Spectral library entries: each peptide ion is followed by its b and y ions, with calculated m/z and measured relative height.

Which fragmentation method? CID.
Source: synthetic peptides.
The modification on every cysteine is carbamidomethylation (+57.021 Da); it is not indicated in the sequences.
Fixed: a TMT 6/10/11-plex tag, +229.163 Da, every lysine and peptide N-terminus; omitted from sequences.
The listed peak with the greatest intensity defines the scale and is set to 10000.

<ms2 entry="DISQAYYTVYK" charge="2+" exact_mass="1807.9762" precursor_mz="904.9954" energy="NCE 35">
<productMz>1464.79 1433.71 1351.71 1270.65 1264.68 1171.58 1136.62 1070.54 1065.58 907.47 744.41 739.46 676.36 673.37 638.41 545.31 539.34 458.28 376.28 345.20</productMz>
<intensity>1899 1801 5098 2100 2000 3101 6099 5098 7900 2200 10000 6802 1300 7900 4099 3000 9399 3601 4600 5200</intensity>
<ann>"y10" "b10" "y9" "b9" "y8" "b8" "y7" "b7" "y6" "b6" "b5" "y4" "y9 2+" "b4" "y3" "b3" "y2" "b2" "y1" "b1"</ann>
</ms2>

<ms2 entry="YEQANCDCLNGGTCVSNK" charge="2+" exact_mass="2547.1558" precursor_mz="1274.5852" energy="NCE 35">
<productMz>1971.82 1898.84 1872.75 1827.80 1713.76 1712.72 1611.67 1554.65 1553.72 1497.63 1438.70 1383.59 1278.67 1165.58 1110.47 1051.54 1013.95 995.45 994.52 937.50 836.45 835.41 721.37 676.42 650.33 577.35 522.28 490.32 393.23 376.28</productMz>
<intensity>769 769 385 1025 1282 513 513 1410 897 2563 6152 1538 128 3462 10000 4744 513 1794 1666 1025 2435 1794 1538 897 2179 2563 2179 769 641 769</intensity>
<ann>"b15" "y15" "b14" "y14" "y13" "b13" "b12" "b11" "y12" "b10" "y11" "b9" "y10" "y9" "b7" "y8" "y16 2+" "b6" "y7" "y6" "y5" "b5" "b4" "y4" "b3" "y3" "b2" "y2" "b1" "y1"</ann>
</ms2>

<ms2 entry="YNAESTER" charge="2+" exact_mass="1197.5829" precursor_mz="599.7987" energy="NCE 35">
<productMz>1024.48 895.44 806.36 794.39 707.36 692.32 621.28 578.31 507.28 492.24 405.21 393.23 304.16 175.12</productMz>
<intensity>4600 1200 200 1899 10000 600 300 4700 2000 7900 300 200 300 1400</intensity>
<ann>"b7" "b6" "y7" "b5" "b4" "y6" "y5" "b3" "b2" "y4" "y3" "b1" "y2" "y1"</ann>
</ms2>

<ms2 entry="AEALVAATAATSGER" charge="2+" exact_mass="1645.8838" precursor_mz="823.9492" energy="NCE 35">
<productMz>1472.78 1346.69 1217.65 1199.68 1146.61 1098.64 1033.53 1027.60 956.56 934.46 863.42 855.51 792.38 784.48 713.44 691.34 673.85 620.30 614.37 549.26 501.29 448.22 430.25 361.18 301.21</productMz>
<intensity>1200 2500 5400 800 4099 1400 7798 300 1400 10000 4099 2900 3000 5498 7798 1600 200 1300 8198 800 5698 500 4299 100 1200</intensity>
<ann>"b14" "y14" "y13" "b11" "y12" "b10" "y11" "b9" "b8" "y10" "y9" "b7" "y8" "b6" "b5" "y7" "y14 2+" "y6" "b4" "y5" "b3" "y4" "b2" "y3" "b1"</ann>
</ms2>

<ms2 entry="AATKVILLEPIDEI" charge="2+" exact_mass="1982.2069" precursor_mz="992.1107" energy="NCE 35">
<productMz>1683.01 1611.98 1510.93 1397.91 1268.87 1155.79 1054.60 1042.70 941.52 929.62 926.56 862.04 830.55 828.43 804.53 747.99 715.35 699.46 634.94 586.31 578.40 473.29 376.17 372.24</productMz>
<intensity>100 100 100 8501 4900 3501 200 3501 400 2000 3999 10000 800 200 3000 3301 600 9600 3899 3799 5298 300 100 100</intensity>
<ann>"y13" "y12" "y11" "b9" "b8" "b7" "y9" "b6" "y8" "b5" "b13 2+" "b12 2+" "b4" "y7" "b11 2+" "b10 2+" "y6" "b9 2+" "b8 2+" "y5" "b7 2+" "b3" "y3" "b2"</ann>
</ms2>